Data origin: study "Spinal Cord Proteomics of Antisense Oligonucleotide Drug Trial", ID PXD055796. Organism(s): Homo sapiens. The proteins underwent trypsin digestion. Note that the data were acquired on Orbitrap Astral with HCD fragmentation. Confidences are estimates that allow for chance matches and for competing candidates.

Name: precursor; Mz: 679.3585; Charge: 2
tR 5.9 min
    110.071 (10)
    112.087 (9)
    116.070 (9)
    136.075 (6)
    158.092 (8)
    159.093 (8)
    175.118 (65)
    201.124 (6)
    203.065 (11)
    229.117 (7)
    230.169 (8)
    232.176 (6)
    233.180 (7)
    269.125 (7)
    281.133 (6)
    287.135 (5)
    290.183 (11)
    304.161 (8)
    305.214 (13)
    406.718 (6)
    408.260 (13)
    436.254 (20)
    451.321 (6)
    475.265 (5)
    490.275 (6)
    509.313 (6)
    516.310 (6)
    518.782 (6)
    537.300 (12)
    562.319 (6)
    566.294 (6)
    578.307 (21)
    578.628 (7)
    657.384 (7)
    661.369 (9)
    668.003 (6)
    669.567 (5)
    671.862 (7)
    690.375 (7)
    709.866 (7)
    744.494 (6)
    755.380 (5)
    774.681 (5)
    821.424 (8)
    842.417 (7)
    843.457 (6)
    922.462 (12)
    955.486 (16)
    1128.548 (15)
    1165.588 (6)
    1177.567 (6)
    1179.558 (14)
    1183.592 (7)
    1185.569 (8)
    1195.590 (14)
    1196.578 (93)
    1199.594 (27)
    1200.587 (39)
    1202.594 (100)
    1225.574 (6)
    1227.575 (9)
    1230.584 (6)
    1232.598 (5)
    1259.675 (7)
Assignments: y1 = 175.118 | y2 = 304.161 | y4 = 516.310 | y6 = 690.375 | y7 = 821.424 | y8 = 922.462 | b1 = 436.254 | b2 = 537.300 | b4 = 755.380 | b6 = 955.486 | b8 = 1183.592 | y1-NH3 = 158.092 | y2-NH3 = 287.135 | b8-H2O = 1165.588 | a1 = 408.260 | a2 = 509.313 | immonium R-NH3 = 112.087 | whole tag = 305.214
Leading candidate: (+304.21)-MTMSSLVER
Probability: 99%
Modified residues: a TMTpro tag on the N-terminus; Share of listed intensity explained: 28%; Bond coverage: 8 of 8; Protein: Myotubularin-related protein 5 (SBF1, O95248); Protein's organism: Homo sapiens; Observed mass: 1356.702 Da; Residues whose order the peaks leave open: none